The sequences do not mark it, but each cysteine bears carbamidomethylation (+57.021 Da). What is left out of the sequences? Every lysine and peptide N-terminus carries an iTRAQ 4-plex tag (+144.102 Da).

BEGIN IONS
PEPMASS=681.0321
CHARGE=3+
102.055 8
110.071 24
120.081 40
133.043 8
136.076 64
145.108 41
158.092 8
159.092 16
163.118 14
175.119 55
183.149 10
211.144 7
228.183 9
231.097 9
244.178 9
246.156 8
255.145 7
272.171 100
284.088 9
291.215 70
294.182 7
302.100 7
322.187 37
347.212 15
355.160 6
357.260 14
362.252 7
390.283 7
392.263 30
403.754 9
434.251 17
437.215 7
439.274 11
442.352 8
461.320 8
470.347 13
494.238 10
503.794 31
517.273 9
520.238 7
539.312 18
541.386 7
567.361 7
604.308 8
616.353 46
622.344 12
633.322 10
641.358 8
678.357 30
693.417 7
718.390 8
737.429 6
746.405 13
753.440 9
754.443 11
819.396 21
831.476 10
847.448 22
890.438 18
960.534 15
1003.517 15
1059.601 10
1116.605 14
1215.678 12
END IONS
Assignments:
175.119 y1
272.171 y2
693.417 b3
347.212 b3(2+)
403.754 b4(2+)
439.274 b5(2+)
503.794 b6(2+)
539.312 b7(2+)
678.357 b9(2+)
158.092 y1-17
255.145 y2-17
1059.601 b7-18
102.055 immonium E
120.081 immonium F
136.076 immonium Y
145.108 intact tag
Top hit: FKEIAEAYDVLSDPR (very strong)
Modifications: only the fixed ones; Monoisotopic mass: 2040.0771 Da; Precursor mass error: -1.3 ppm; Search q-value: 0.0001; Source protein: DnaJ homolog subfamily B member 1 (Dnajb1, Q9QYJ3); Protein's organism: Mus musculus; Order taken from the database: F1-E3, Y8-D9, V10-D13

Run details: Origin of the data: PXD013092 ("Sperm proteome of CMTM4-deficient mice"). Species of origin: Mus musculus. Experimental condition: material: sperm; itraq mix: Cmtm4 knockout and wild type. enzyme=trypsin. The measurements were made on Q Exactive.